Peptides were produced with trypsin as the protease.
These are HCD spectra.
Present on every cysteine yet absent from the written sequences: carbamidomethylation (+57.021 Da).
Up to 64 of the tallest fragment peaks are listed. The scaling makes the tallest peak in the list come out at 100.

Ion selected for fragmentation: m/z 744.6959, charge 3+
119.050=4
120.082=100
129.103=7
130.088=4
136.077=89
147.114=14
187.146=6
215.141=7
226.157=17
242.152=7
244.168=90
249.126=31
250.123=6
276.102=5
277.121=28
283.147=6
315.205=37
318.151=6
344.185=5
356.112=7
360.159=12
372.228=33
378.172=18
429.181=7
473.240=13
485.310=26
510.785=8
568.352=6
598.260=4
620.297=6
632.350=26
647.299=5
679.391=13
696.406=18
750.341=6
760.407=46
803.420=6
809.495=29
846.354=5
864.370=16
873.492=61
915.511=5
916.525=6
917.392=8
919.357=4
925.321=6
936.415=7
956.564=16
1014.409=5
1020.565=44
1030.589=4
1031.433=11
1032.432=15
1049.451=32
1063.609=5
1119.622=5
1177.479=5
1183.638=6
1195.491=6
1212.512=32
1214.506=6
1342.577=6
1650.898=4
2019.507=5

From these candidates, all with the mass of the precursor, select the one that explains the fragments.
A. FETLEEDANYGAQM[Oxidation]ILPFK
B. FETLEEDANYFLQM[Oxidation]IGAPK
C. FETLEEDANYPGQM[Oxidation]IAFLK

B = FETLEEDANYFLQM[Oxidation]IGAPK. Number of matched b and y ions: 10 for A, 17 for B and 10 for C.

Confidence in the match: very strong, 99%
Assigned peaks: immonium F = 120.082, y1-H2O = 129.103, y1-NH3 = 130.088, immonium Y = 136.077, y1 = 147.114, TL-CO internal = 187.146, TL internal = 215.141, y2-H2O = 226.157, LQ internal = 242.152, y2 = 244.168, a2 = 249.126, QM[Oxidation] internal = 276.102, b2 = 277.121, y3 = 315.205, M[Oxidation]IG internal = 318.151, ETL internal = 344.185, b3-H2O = 360.159, y4 = 372.228, b3 = 378.172, b4-H2O = 473.240, y5 = 485.310, y9²⁺ = 510.785, y6-CH4SO = 568.352, b5 = 620.297, y6 = 632.350, y7-CH4SO = 696.406, y7 = 760.407, y8-CH4SO = 809.495, b7-H2O = 846.354, b7 = 864.370, y8 = 873.492, b8-H2O = 917.392, y9-CH4SO = 956.564, y9 = 1020.565, b9-H2O = 1031.433, b9-NH3 = 1032.432, b9 = 1049.451, y10-CH4SO = 1119.622, y10 = 1183.638, b10-NH3 = 1195.491, b10 = 1212.512